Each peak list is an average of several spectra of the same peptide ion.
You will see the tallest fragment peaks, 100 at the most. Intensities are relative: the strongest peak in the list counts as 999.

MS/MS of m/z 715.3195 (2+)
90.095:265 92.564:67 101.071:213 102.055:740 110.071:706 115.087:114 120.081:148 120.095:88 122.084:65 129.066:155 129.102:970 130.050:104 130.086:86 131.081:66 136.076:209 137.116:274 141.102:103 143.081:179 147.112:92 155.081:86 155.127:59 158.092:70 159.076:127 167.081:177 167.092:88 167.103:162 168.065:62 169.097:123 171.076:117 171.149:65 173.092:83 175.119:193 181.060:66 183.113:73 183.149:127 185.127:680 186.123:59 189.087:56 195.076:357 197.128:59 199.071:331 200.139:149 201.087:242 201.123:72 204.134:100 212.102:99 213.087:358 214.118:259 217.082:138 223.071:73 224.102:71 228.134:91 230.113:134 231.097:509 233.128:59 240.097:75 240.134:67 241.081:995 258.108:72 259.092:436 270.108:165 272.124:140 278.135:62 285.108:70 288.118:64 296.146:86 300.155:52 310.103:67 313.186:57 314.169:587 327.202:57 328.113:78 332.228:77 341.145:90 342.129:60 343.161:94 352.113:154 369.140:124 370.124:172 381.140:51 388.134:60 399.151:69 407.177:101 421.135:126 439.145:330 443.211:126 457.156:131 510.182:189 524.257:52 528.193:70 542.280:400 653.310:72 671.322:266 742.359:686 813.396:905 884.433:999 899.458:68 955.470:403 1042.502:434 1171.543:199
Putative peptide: EEESAAAAEVEER(+10) [0.99]
Monoisotopic mass: 1428.6244 Da | Explained intensity: 56% | Bond coverage: 11 of 12
What each peak is: 102.055 (a1+); 115.087 (internal AA-CO); 131.081 (internal SA-CO); 143.081 (internal AA); 159.076 (internal SA); 173.092 (internal AE-CO); 185.127 (y1+); 189.087 (internal ES-CO); 199.071 (internal ES-H2O); 201.087 (internal AE); 212.102 (internal SAA-H2O); 214.118 (internal AAA); 217.082 (internal ES); 230.113 (internal SAA); 231.097 (a2+); 241.081 (b2-H2O+); 259.092 (b2+); 270.108 (internal ESA-H2O); 272.124 (internal AAE); 288.118 (internal ESA); 300.155 (internal AEV); 314.169 (y2+); 343.161 (internal AAAE); 370.124 (b3-H2O+); 388.134 (b3+); 443.211 (y3+); 457.156 (b4-H2O+); 528.193 (b5-H2O+); 542.280 (y4+); 653.310 (y5-H2O+); 671.322 (y5+); 742.359 (y6+); 813.396 (y7+); 884.433 (y8+); 955.470 (y9+); 1042.502 (y10+); 1171.543 (y11+)

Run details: The sample analysed here came from Escherichia coli. The fragmentation method was HCD.